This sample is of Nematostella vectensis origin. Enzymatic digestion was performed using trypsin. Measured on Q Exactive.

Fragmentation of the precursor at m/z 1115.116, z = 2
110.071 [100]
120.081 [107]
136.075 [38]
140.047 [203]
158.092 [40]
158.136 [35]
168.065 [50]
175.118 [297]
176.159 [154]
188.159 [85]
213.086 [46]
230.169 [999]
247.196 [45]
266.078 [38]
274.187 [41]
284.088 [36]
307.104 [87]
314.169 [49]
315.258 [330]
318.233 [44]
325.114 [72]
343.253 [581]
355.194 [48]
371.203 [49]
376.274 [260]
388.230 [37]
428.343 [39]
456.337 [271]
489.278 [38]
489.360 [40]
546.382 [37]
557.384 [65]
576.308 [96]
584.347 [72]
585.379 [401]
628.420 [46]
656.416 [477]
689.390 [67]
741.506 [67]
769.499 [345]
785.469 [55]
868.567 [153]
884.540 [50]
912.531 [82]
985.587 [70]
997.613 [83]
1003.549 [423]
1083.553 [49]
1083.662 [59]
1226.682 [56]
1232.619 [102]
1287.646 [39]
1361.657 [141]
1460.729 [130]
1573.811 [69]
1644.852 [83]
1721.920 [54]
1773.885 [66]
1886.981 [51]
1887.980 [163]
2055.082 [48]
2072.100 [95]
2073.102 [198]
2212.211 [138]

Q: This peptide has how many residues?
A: Residues: 19.

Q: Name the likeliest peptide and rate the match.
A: (tmt)-IIEAIVENDGSAVISTNVR
Certainty: 0.99

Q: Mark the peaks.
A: 158.09 [y1-NH3], 175.12 [y1], 230.17 [cleaved tag], 274.19 [y2], 314.17 [internal IEA], 315.26 [a1], 343.25 [b1], 371.20 [y3-NH3], 388.23 [y3], 428.34 [a2], 456.34 [b2], 489.28 [y4], 557.38 [a3], 576.31 [y5], 585.38 [b3], 628.42 [a4], 656.42 [b4], 689.39 [y6], 741.51 [a5], 769.50 [b5], 868.57 [b6], 997.61 [b7], 1003.55 [y10], 1226.68 [b9], 1232.62 [y12], 1361.66 [y13], 1460.73 [y14], 1573.81 [y15], 1644.85 [y16], 1773.89 [y17], 1886.98 [y18]

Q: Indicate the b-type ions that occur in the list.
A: b1, b2, b3, b4, b5, b6, b7 and b9.

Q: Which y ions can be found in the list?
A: y1, y2, y3, y4, y5, y6, y10, y12, y13, y14, y15, y16, y17 and y18.

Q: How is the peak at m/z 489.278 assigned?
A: Peak at m/z 489.278, assigned y4: the last 4 residues (TNVR), charge 1+.